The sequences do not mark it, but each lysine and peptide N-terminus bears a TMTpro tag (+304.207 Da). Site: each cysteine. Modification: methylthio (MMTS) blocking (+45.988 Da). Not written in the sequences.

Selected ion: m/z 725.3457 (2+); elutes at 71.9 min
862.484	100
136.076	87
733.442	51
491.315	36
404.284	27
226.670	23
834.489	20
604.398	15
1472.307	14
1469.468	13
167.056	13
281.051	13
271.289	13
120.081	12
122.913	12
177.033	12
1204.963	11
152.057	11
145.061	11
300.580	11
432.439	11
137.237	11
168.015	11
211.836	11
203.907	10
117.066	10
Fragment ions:
- y1 +C, 168.015
- b1 +V, 404.284
- b2 +S, 491.315
- b3 +L, 604.398
- b4 +E, 733.442
- b5 +E, 862.484
- a5, 834.489
- internal-SG-28, 117.066
- internal-SG, 145.061
- Imm-Y, 136.076
What it could be:
1. VSLEEIYSGC - confident
Error: -5.8 ppm | Backbone bonds with an ion: 6 of 9 | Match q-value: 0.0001 | Observed mass: 1448.677 Da | Cleavage: one end was not made by the enzyme | Order taken from the database: I6-G9

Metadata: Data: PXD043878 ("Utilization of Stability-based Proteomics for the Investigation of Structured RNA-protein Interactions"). The origin of the sample is Homo sapiens. LNCaP nuclear lysates treated with RNA ligands; SPROX, TPP or triple helix pulldown; iFASP digestion, TMT 16-plex labelling, offline C18 cleanup; LC-MS/MS on Orbitrap Exploris 480. Experimental condition: strain: LNCaP; material: nuclear lysate. Digestion: trypsin. Acquired on Orbitrap Exploris 480 with HCD.